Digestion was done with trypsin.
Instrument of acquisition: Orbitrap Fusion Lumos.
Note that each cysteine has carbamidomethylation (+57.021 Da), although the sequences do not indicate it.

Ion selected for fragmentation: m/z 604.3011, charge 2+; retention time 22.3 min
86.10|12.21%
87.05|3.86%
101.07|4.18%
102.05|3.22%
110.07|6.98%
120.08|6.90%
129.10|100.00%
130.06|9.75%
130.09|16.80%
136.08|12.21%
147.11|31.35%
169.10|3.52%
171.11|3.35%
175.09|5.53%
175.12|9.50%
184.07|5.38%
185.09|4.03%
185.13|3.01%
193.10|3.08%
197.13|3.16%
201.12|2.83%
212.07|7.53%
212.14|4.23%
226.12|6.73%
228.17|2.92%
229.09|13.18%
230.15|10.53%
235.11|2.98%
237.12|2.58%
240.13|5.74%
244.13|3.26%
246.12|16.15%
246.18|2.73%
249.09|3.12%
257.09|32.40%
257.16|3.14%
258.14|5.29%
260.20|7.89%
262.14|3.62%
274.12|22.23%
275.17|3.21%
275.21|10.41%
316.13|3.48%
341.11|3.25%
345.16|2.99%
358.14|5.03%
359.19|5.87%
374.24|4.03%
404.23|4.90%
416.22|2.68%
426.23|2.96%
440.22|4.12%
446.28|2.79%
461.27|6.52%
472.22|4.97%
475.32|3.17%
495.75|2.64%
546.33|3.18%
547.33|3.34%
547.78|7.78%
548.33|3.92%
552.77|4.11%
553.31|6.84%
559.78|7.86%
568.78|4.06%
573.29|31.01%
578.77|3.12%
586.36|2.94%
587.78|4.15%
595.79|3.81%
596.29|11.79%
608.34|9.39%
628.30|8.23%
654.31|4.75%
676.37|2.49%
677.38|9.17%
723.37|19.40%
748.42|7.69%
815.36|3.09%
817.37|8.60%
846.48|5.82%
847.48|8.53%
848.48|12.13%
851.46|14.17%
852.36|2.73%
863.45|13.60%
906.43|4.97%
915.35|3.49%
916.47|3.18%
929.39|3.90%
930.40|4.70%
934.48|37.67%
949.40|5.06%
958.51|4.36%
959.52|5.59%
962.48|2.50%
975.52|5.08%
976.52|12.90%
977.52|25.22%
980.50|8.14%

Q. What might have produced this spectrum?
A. AW[Oxidation]ADASDSIKK [0.90]

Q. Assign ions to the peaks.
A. 86.10 -> Imm-L/I, 129.10 -> y(1)-H2O, 130.09 -> y(1)-NH3, 147.11 -> y(1), 246.12 -> a(2), 274.12 -> b(2), 275.21 -> y(2), 345.16 -> b(3), 475.32 -> y(4), 559.78 -> y(10)-H2O²⁺, 568.78 -> y(10)²⁺, 595.79 -> p-NH3²⁺, 677.38 -> y(6), 748.42 -> y(7), 863.45 -> y(8), 916.47 -> y(9)-H2O, 934.48 -> y(9)

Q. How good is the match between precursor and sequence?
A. Theory gives m/z 604.3013; the error is then -0.3 ppm.

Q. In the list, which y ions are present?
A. y1, y2, y4, y6, y7, y8, y9 and y10.